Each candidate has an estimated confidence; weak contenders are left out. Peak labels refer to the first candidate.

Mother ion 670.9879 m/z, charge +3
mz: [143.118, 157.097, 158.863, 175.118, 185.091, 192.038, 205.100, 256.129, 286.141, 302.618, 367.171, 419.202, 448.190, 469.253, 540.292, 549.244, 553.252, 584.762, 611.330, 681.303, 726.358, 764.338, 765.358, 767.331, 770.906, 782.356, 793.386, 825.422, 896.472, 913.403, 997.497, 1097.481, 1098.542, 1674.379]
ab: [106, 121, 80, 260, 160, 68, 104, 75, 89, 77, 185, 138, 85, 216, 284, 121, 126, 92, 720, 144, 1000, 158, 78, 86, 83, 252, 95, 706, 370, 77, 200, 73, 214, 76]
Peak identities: 175.118 -> y1 | 286.141 -> internal AVD | 367.171 -> b3 | 448.190 -> b7-18^2+ | 469.253 -> y3 | 540.292 -> y4 | 549.244 -> b9-18^2+ | 553.252 -> b4 | 584.762 -> b10-18^2+ | 611.330 -> y5 | 681.303 -> b5 | 726.358 -> y6 | 764.338 -> b6-18 | 782.356 -> b6 | 825.422 -> y7 | 896.472 -> y8 | 913.403 -> b7 | 997.497 -> y9 | 1097.481 -> b9-18 | 1098.542 -> y10
Possible identities:
1. TQHWQTMTTAVDAAFFR: 0.99
Chemical formula: C90H131N25O26S
Bond coverage: 13 of 16
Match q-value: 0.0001
Protein: Nephrocystin 3-like N-terminal domain-containing protein (ASPBRDRAFT_162737, A0A1L9U5M6)
Protein positions: 184-200
Taxon: Aspergillus brasiliensis
Measured neutral mass: 2009.942 Da
Stretches of unproven order: T1-H3

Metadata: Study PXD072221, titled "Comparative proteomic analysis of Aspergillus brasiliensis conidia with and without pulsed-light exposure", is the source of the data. The sample under study is from Aspergillus brasiliensis CBS 101740. Experimental condition: strain: CBS 101740; material: conidia; treatment: pulsed light; dose: 1.24 J/cm2. The protease used was trypsin. Instrument: Q Exactive HF.